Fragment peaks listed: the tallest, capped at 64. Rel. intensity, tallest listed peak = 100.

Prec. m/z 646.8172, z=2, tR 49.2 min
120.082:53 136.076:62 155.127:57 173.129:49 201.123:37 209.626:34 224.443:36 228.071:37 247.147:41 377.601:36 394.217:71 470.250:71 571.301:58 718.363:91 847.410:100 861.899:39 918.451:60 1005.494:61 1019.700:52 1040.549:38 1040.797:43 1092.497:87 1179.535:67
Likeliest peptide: LSSSAEFTGMTR(+6) [secure]
Modifications: a heavy SILAC label on R12; Formula: C47[13C]6H87N15O20S; Calculated monoisotopic mass: 1291.6174 Da; Explained intensity: 57%; Observed mass: 1291.620 Da; Order taken from the database: G9-R12
Annotated peaks:
120.08	Imm-F
173.13	a(2)+
201.12	b(2)+
470.25	y(4)+
571.30	y(5)+
718.36	y(6)+
847.41	y(7)+
918.45	y(8)+
1005.49	y(9)+
1092.50	y(10)+
1179.54	y(11)+

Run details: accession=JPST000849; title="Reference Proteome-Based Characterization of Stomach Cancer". The sample is from Homo sapiens. The proteins underwent trypsin digestion. MS/MS on Q Exactive, fragmentation by HCD.